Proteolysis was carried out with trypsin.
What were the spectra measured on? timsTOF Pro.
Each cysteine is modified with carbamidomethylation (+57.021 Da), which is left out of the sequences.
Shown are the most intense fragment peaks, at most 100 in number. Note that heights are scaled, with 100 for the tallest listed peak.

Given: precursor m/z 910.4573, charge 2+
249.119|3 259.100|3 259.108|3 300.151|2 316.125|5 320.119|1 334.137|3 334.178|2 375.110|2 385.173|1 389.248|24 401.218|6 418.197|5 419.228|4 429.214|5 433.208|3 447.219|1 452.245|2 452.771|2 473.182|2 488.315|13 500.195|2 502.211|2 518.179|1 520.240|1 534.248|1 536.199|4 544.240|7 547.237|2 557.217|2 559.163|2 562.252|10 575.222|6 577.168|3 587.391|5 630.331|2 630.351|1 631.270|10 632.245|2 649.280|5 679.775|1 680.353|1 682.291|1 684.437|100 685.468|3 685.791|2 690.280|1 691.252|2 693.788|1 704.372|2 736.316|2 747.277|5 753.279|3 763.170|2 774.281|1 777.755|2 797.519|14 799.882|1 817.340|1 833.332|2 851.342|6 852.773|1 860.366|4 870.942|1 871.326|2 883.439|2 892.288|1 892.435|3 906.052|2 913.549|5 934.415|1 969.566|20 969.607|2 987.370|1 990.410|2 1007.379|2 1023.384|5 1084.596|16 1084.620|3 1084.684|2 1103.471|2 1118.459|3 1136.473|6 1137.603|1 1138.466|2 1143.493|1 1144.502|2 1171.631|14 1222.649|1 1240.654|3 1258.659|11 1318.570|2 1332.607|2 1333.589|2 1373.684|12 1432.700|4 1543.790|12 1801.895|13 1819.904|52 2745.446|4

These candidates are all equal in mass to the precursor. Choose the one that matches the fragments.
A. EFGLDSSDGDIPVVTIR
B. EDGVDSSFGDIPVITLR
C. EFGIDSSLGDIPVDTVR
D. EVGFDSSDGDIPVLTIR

A, EFGLDSSDGDIPVVTIR.

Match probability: 99%
Assignments:
| m/z | ion |
|---|---|
| 249.119 | a2 |
| 259.108 | b2-H2O |
| 316.125 | b3-H2O |
| 334.137 | b3 |
| 389.248 | y3 |
| 419.228 | a4 |
| 429.214 | b4-H2O |
| 433.208 | int(FGLD) |
| 447.219 | b4 |
| 488.315 | y4 |
| 544.240 | b5-H2O |
| 562.252 | b5 |
| 587.391 | y5 |
| 631.270 | b6-H2O |
| 649.280 | b6 |
| 684.437 | y6 |
| 736.316 | b7 |
| 797.519 | y7 |
| 833.332 | b8-H2O |
| 851.342 | b8 |
| 969.566 | y9 |
| 1023.384 | b10 |
| 1084.596 | y10 |
| 1118.459 | b11-H2O |
| 1136.473 | b11 |
| 1171.631 | y11 |
| 1240.654 | y12-H2O |
| 1258.659 | y12 |
| 1332.607 | b13 |
| 1373.684 | y13 |
| 1543.790 | y15 |
| 1819.904 | p |